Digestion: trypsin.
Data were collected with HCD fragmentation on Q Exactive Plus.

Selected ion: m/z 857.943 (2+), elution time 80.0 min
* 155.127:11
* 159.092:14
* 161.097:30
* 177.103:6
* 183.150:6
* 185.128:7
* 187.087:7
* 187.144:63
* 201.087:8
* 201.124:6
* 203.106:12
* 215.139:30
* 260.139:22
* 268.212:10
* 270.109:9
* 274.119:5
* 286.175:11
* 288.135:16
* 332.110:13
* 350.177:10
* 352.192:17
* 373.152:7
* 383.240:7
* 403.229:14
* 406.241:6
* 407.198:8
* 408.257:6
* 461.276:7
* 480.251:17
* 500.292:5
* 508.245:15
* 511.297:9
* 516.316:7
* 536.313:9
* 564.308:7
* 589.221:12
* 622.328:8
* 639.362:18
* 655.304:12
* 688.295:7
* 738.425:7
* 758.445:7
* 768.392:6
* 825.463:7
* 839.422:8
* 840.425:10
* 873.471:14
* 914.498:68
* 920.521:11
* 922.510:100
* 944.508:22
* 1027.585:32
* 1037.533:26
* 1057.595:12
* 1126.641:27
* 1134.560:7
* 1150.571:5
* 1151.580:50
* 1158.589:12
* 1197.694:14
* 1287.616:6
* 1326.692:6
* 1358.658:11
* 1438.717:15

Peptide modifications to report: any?
Yes. To be listed: a heavy SILAC label on R15.

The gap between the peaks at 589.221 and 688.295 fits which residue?
The two peaks differ by 99.074; this matches valine (V), residue mass 99.068.

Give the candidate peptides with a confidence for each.
TDDWAVLPLAGDYLR[+10.0083] - very strong, 99%

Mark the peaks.
914.498 is y8 | 1027.585 is y9 | 159.092 is Imm-W | 1197.694 is y11 | 332.110 is b3 | 589.221 is b5 | 185.128 is y1 | 461.276 is y3 | 688.295 is b6 | 373.152 is internal-DWA